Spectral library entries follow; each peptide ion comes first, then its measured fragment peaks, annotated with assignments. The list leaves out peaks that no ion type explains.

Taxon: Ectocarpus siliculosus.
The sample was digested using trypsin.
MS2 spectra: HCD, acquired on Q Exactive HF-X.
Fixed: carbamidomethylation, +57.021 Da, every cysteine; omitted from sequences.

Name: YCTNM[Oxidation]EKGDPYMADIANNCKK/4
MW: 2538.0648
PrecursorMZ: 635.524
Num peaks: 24
296.105 14 a2
318.112 16 int. MAD
324.102 26 b2
424.228 19 y7^2
435.241 10 y3
481.742 10 y8^2
549.283 26 y4
558.213 12 b9^2
582.780 10 y10^2
606.734 14 b10^2
646.302 13 y5-NH3
663.326 41 y5
664.321 17 y11^2
688.265 24 b11^2
712.840 27 y12^2
717.335 14 y6-NH3
734.360 100 y6
739.332 10 y19^3
792.680 10 y20^3
847.459 27 y7
962.472 52 y8
1033.510 61 y9
1115.414 18 b9
1164.552 22 y10
Estimated confidence: 0.99

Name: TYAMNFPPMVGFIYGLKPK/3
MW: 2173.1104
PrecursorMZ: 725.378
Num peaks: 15
226.154 10 y2-H2O
237.123 100 a2
244.166 25 y2
265.118 37 b2
317.126 16 int. AMN
336.157 27 b3
372.261 10 y3
542.361 9 y5
675.384 9 y12^2
675.883 10 y12^2 M+1
705.423 13 y6
728.304 7 b6
1022.589 16 y9
1349.765 25 y12
1446.813 22 y13
Estimated confidence: 0.99

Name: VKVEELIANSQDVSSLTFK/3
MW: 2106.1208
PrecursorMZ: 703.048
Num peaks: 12
147.113 25 y1
294.182 26 y2
395.230 24 y3
595.351 20 y5
682.379 84 y6
698.411 46 b6
781.448 43 y7
882.535 26 b8
896.473 100 y8
1007.515 19 y9-NH3
1024.533 17 y9
1111.568 22 y10
Estimated confidence: 0.99

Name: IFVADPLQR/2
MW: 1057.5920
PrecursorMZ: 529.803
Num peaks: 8
84.045 10 Q-NH3 immonium
86.097 80 L/I immonium
120.081 100 F immonium
175.119 11 y1
233.165 33 a2
261.160 24 b2
513.314 38 y4
798.447 15 y7
Estimated confidence: 0.95

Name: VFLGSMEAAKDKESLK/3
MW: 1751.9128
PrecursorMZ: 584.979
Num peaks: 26
129.102 38 y1-H2O
130.086 10 y1-NH3
147.113 19 y1
171.113 7 int. LG
201.124 5 int. SL
219.149 100 a2
233.165 16 int. FL-CO
247.144 50 b2
258.144 10 int. KE
260.197 7 y2
261.160 5 int. FL
347.228 10 y3
559.808 5 y10^2
604.367 9 y5
625.321 9 y11^2
668.842 13 y12^2
688.348 8 y13-H2O^2
697.353 68 y13^2
719.397 11 y6
744.892 10 y14-H2O^2
753.895 94 y14^2
827.431 23 y15^2
847.489 9 y7
918.532 13 y8
989.562 18 y9
1118.608 10 y10
Estimated confidence: 0.99